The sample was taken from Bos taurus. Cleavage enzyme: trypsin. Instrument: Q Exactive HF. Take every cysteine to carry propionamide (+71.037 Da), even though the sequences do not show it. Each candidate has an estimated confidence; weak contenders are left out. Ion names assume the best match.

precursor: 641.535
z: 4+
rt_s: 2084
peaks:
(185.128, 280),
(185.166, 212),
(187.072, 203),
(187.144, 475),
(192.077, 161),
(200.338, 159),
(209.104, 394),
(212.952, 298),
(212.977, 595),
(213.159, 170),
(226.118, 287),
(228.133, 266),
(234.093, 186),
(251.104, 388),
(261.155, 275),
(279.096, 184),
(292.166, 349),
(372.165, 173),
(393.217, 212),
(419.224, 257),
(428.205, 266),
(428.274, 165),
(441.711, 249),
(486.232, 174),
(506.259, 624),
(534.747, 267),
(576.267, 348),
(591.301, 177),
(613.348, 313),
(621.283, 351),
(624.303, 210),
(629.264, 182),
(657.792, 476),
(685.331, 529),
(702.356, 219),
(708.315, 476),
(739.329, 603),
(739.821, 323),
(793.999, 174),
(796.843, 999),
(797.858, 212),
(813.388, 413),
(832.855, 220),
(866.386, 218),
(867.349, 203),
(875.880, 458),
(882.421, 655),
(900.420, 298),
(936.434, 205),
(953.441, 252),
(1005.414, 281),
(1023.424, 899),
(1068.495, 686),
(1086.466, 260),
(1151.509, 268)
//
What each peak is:
  261.155 y2
  419.224 y4
  506.259 y5
  621.283 y6
  708.315 y7
  1023.424 y10
  1151.509 y11
  576.267 y11²⁺
  657.792 y12²⁺
  739.329 y13²⁺
  796.843 y14²⁺
  875.880 y16²⁺
  185.128 b2
  393.217 b4
  685.331 b6
  813.388 b7
  900.420 b8
  486.232 b9²⁺
  1086.466 b10
  1005.414 y10-H2O
  867.349 y16-NH3²⁺
  882.421 b8-H2O
  441.711 b8-H2O²⁺
  953.441 b9-H2O
  534.747 b10-H2O²⁺
  187.072 internal-AD
  209.104 internal-AH
  251.104 internal-DY-CO
  279.096 internal-DY
  292.166 internal-YK
  372.165 internal-AHY
Putative peptide: AIAHYEQSADYYKGEESN(deam)SSANK (prob. 99%)
PTMs: deamidation on N18 | Formula: C109H159N29O43 | Calculated monoisotopic mass: 2562.1147 Da | Share of listed intensity explained: 65% | Bond coverage: 15 of 22 | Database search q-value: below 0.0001 | Observed mass: 2562.111 Da